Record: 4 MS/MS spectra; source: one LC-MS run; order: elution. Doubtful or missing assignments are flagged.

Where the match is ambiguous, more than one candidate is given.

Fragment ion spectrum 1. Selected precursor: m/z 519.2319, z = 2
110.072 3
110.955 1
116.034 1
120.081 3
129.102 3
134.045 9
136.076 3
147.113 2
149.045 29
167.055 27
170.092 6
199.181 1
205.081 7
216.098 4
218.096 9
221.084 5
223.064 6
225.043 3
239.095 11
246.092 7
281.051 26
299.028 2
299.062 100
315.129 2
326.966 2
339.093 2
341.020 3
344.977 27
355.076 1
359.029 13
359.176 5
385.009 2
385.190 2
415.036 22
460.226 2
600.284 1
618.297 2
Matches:
  NMITGTSQAD [0.90]
Chemical formula: C40H68N12O18S
Precursor error: -0.3 ppm
Bond coverage: 6 of 9
Termini: one end was not made by the enzyme
Identified fragments: 218.10 a2; 134.05 y1; 246.09 b2; 205.08 y2; 359.18 b3; 460.23 b4; 618.30 b6; 315.13 y3-H2O; 600.28 b6-H2O; 116.03 y1-H2O

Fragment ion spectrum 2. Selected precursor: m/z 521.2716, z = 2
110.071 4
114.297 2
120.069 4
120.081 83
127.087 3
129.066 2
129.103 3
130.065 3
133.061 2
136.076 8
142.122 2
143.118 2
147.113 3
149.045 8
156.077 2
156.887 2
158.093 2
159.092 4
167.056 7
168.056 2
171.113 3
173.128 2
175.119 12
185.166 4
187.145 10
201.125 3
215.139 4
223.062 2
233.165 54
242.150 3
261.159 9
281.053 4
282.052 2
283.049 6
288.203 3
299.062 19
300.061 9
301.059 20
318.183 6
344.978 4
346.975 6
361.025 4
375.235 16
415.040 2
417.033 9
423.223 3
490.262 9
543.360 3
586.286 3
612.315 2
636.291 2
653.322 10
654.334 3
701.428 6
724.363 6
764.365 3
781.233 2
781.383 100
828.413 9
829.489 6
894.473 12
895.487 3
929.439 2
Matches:
  FLGAYDSIR [0.99]
Chemical formula: C48H72N12O14
Precursor error: -0.4 ppm
Bond coverage: 8 of 8
Termini: one end was not made by the enzyme
Identified fragments: 781.38 y7; 120.08 immonium F; 233.17 a2; 375.24 y3; 175.12 y1; 894.47 y8; 653.32 y5; 261.16 b2; 490.26 y4; 136.08 immonium Y; 318.18 b3; 724.36 y6; 764.37 y7-NH3; 288.20 y2; 171.11 internal LG; 201.13 internal SI; 242.15 internal LGA; 173.13 internal SI-CO; 143.12 internal LG-CO; 636.29 y5-NH3; 158.09 y1-NH3; 129.07 internal GA

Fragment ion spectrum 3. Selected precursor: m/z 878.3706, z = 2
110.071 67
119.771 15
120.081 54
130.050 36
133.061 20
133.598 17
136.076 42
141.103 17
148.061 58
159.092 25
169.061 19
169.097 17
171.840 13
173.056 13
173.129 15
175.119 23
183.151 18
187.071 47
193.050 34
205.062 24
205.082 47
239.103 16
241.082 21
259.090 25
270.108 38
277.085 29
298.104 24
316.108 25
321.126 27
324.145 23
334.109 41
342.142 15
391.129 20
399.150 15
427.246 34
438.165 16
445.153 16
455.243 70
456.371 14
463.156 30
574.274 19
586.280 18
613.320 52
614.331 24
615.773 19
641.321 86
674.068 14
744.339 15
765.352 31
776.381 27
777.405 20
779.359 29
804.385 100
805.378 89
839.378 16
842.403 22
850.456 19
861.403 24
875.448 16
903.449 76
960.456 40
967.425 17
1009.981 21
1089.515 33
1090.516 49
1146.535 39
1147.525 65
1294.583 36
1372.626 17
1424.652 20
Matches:
  AFVHWYVGEGM[+15.9949]EEGE [0.99]
Chemical formula: C79H106N18O26S
Precursor error: +1.1 ppm
Bond coverage: 8 of 14
Termini: one end was not made by the enzyme
Identified fragments: 804.39 b6; 641.32 b5; 903.45 b7; 455.24 b4; 110.07 immonium H; 148.06 y1; 120.08 immonium F; 205.08 y2; 187.07 y2-H2O; 136.08 immonium Y; 334.11 internal EGM[+15.9949]; 1146.54 b10; 130.05 y1-H2O; 427.25 a4; 1089.52 b9; 159.09 immonium W; 391.13 internal GEGM[+15.9949]; 586.28 internal VHWY; 445.15 y4-H2O

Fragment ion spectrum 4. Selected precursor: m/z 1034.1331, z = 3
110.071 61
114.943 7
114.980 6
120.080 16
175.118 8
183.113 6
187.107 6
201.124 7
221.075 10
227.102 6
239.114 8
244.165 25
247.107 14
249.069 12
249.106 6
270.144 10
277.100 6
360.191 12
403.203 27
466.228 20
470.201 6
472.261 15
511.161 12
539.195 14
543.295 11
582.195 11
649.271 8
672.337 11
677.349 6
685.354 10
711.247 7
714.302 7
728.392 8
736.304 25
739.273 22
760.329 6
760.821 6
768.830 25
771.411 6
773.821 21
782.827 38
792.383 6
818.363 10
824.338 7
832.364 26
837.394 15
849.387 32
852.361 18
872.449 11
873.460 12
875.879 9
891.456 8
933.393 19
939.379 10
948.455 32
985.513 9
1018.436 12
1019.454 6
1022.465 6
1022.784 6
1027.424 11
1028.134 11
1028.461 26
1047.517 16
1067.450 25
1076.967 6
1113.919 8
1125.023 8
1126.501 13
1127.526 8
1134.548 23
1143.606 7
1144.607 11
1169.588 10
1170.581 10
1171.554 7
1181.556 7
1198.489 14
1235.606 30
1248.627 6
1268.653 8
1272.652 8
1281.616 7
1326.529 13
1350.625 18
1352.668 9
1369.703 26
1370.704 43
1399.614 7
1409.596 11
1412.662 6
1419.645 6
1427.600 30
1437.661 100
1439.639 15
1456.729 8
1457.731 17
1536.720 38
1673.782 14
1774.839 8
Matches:
  M[+15.9949]FFD[-18.0106]AELSQMQTHVSDTSVVLSMDNNR [0.70]
Identified fragments: 1437.66 y13; 110.07 immonium H; 782.83 b13^2; 1536.72 y14; 849.39 y7; 948.46 y8; 1427.60 b12; 1235.61 y11; 403.20 y3; 1028.46 precursor-NH3^3; 832.36 b14^2; 1067.45 b9; 736.30 y6; 1134.55 y10; 739.27 b6; 773.82 b13-H2O^2; 933.39 b16^2; 852.36 b7; 1350.63 y12; 120.08 immonium F; 1047.52 y9; 837.39 y15^2; 1198.49 b10; 539.20 b4; 1673.78 y15; 1326.53 b11; 1126.50 b20^2; 1018.44 b18-H2O^2; 1028.13 precursor-H2O^3; 1409.60 b12-H2O; 1027.42 b18^2; 939.38 b8; 875.88 b15^2; 1125.02 y20^2; 1774.84 y16; 239.11 internal TH; 649.27 y5; 175.12 y1; 1281.62 y23^2; 201.12 internal LS; 1181.56 y21^2; 183.11 internal LS-H2O; 277.10 b2-H2O; 187.11 internal VS; 1419.65 y13-H2O; 1076.97 b19^2

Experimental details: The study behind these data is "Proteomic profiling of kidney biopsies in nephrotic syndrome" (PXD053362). The sample under study is from Homo sapiens. Kidney biopsies from children and adults with idiopathic nephrotic syndrome, classified as minimal change disease or focal segmental glomerulosclerosis across three age groups, were laser-microdissected into glomeruli and tubulointerstitium and analysed by label-free proteomics. The aim was to find proteomic patterns related to histological pattern and age. Conditions of this sample: material: laser-microdissected kidney biopsy tissue (FFPE); clinical group: idiopathic nephrotic syndrome. The proteins underwent trypsin digestion. Mass spectrometer Orbitrap Exploris 480, fragmentation HCD.